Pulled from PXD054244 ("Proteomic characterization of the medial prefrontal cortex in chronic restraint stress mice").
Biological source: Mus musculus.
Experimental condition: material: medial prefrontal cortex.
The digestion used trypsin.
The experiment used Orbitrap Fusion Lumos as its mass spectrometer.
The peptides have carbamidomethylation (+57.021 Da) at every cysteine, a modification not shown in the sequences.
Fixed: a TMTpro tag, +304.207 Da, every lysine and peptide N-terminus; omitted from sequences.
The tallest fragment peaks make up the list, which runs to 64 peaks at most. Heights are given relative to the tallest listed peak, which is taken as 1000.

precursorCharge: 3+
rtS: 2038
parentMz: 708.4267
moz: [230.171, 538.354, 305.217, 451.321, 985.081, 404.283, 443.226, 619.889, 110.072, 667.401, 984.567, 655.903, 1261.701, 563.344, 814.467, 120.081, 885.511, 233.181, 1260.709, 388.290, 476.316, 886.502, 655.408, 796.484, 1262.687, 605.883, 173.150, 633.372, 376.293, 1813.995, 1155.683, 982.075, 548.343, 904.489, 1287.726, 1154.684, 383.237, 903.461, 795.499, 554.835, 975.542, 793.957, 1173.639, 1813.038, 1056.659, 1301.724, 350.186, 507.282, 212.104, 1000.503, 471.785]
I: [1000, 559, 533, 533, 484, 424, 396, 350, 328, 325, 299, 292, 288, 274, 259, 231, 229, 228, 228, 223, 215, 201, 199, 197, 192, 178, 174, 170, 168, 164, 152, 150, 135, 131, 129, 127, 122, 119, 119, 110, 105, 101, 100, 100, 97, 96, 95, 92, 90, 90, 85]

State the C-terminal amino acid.
K (lysine).

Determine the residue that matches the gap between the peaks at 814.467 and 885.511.
They sit 71.044 apart, and that matches alanine (A) (residue mass 71.037).

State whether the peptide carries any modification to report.
No, there is none to report.

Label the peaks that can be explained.
451.321 = y1 +K; 538.354 = y2 +S; 667.401 = y3 +E; 814.467 = y4 +F; 885.511 = y5 +A; 404.283 = b1 +V; 476.316 = b3^2 +KD; 563.344 = b5^2 +SS; 619.889 = b6^2 +L; 655.408 = b7^2 +A; 554.835 = b5-NH3^2; 376.293 = a1; 120.081 = F immonium; 305.217 = intact tag

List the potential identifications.
VKDSSLAFESK
Posterior probability: 0.99

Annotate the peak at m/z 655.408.
m/z 655.408 is assigned as b7^2, that is, the first 7 residues (VKDSSLA), charge 2+.

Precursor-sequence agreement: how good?
theoretical_mz=708.4225; error=+6.0 ppm.

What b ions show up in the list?
b1, b3, b5, b6 and b7.

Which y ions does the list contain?
y1, y2, y3, y4 and y5.